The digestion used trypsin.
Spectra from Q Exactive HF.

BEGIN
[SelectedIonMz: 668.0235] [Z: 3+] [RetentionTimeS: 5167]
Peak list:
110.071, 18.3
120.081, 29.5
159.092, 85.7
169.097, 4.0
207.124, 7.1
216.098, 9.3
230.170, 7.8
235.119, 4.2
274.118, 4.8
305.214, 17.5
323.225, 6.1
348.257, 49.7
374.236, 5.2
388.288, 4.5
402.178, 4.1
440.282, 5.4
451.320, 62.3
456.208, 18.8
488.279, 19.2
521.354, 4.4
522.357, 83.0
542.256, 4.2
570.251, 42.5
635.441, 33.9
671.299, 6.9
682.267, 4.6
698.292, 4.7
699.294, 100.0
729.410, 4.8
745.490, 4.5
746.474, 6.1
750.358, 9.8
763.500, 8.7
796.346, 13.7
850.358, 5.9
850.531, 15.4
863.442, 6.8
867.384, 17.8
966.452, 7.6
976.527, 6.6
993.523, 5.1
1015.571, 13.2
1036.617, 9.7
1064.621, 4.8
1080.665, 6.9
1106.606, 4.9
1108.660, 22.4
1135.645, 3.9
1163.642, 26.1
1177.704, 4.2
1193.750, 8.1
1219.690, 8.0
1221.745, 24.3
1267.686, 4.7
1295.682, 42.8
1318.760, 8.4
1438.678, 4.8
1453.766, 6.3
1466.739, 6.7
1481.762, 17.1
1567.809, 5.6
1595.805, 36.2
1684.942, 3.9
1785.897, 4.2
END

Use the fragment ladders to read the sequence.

The precursor ion (m/z 668.0235, charge 3+) has a neutral mass of 2001.049 Da.

y series, C-terminal end first, starting from the mass of water plus a proton (19.018):
y1 451.320: +432.302 = K(+304.21)
y2 522.357: +71.037 = A
y3 635.441: +113.084 = L/I
y4 763.500: +128.059 = Q
y5 850.531: +87.031 = S
y6 1036.617: +186.086 = W
Delta mass, final y ion to intact peptide (MH+): 965.44 = an unresolved gap

b ladder, read from the N-terminal end, beginning with a proton (1.007):
b1 456.208: +455.201 = C(+47.98) with the terminal +304.21
b2 570.251: +114.043 = N
b3 699.294: +129.043 = E
b4 796.346: +97.052 = P
b5 867.384: +71.038 = A
b6 966.452: +99.068 = V

Peptide matched to the spectrum: (tmtpro)-C(triox)NEPAVWSQLAK(tmtpro), computed mass 2001.049 Da. Telling L from I takes more than these masses.

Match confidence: 0.90
Assignments:
mz,ion
159.092,imm W
169.097,internal PA
216.098,internal SQ
274.118,internal WS
305.214,whole tag
402.178,internal WSQ
451.320,y1
456.208,b1
522.357,y2
542.256,a2
570.251,b2
635.441,y3
671.299,a3
682.267,b3-17
699.294,b3
745.490,y4-18
746.474,y4-17
763.500,y4
796.346,b4
850.358,b5-17
850.531,y5
867.384,b5
966.452,b6
1036.617,y6